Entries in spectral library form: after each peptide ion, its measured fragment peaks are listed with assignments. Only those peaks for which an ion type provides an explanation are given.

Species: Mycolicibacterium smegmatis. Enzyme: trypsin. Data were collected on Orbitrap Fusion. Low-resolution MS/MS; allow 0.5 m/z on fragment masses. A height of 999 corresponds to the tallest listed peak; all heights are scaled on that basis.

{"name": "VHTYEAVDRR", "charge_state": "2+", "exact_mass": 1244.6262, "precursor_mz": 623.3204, "mz": [175.20, 209.17, 220.15, 237.18, 313.20, 320.24, 331.25, 338.23, 454.91, 483.30, 505.34, 573.93, 599.31, 614.27, 673.43, 701.35, 745.32, 890.47, 891.50, 897.58, 908.56, 915.45, 991.60, 992.59, 993.58, 1009.62, 1010.57, 1071.54], "rel_int": [615, 214, 272, 999, 149, 66, 674, 245, 62, 79, 140, 439, 123, 235, 76, 74, 48, 67, 121, 53, 66, 156, 187, 282, 72, 121, 52, 51], "ann": ["y_1", "a_2", "b_2-NH3", "b_2", "y_2-H2O", "b_3-H2O", "y_2", "b_3", "y_7++", "b_4-H2O", "y_8++", "y_9++", "y_5-NH3", "precursor-H2O++", "a_6", "b_6", "y_6", "y_7-H2O", "y_7-NH3", "b_8-H2O", "y_7", "b_8", "y_8-H2O", "y_8-NH3", "y_8-NH3 13C", "y_8", "y_8 13C", "b_9"]}
Confidence: 99%

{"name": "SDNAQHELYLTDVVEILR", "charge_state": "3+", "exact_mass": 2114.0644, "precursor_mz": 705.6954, "mz": [136.04, 158.14, 175.13, 203.03, 317.08, 401.30, 728.50, 743.99, 782.24, 783.16, 843.63, 844.59, 895.36, 896.48, 944.57, 1057.61], "rel_int": [999, 178, 821, 186, 276, 676, 182, 131, 672, 250, 480, 190, 521, 178, 831, 191], "ann": ["imm. Y", "y_1-NH3", "y_1", "b_2", "b_3", "y_3", "y_6", "b_13++", "b_7", "b_7 13C", "y_7", "y_7 13C", "b_8", "b_8 13C", "y_8", "y_9"]}
Confidence: 99%